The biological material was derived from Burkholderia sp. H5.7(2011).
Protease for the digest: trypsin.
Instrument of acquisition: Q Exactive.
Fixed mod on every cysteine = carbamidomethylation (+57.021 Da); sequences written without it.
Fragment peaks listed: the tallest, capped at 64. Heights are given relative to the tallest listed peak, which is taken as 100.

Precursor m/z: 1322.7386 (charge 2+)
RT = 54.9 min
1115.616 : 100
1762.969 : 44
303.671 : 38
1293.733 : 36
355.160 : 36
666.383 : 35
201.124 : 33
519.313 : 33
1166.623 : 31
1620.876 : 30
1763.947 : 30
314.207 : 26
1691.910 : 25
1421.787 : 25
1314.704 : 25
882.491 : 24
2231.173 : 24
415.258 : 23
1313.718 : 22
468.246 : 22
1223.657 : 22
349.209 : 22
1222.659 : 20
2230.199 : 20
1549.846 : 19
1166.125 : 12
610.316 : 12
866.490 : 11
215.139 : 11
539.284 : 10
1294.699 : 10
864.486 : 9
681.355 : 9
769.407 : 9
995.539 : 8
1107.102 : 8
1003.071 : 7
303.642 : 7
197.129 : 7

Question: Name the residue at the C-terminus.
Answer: K, that is, lysine.

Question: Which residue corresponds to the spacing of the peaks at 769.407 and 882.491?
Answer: The difference is 113.084, which corresponds to leucine or isoleucine (L/I), residue mass 113.084.

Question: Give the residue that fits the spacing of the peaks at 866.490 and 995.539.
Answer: The difference is 129.049, which corresponds to glutamate (E), residue mass 129.043.

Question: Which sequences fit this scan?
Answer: SLLTPEQIAAAQKANLESLFGLTTK
Chance of being right: 99%
Runners-up: none in contention

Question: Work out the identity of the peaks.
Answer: 349.209 y3, 519.313 y5, 666.383 y6, 866.490 y8, 995.539 y9, 1222.659 y11, 1421.787 y13, 1549.846 y14, 1620.876 y15, 1691.910 y16, 1762.969 y17, 2230.199 y21, 1115.616 y21 2+, 1166.125 y22 2+, 201.124 b2, 314.207 b3, 415.258 b4, 769.407 b7, 882.491 b8, 1223.657 b12, 1107.102 y21-NH3 2+, 864.486 b8-H2O, 1313.718 precursor-H2O 2+, 197.129 LT-H2O internal, 215.139 LT internal, 355.160 PEQ internal, 468.246 PEQI internal, 539.284 PEQIA internal, 610.316 PEQIAA internal, 1166.623 y22 2+ M+1

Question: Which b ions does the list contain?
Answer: b2, b3, b4, b7, b8 and b12.

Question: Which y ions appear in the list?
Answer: y3, y5, y6, y8, y9, y11, y13, y14, y15, y16, y17, y21 and y22.

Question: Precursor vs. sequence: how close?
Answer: Calculated m/z: 1322.7314; error: +5.4 ppm.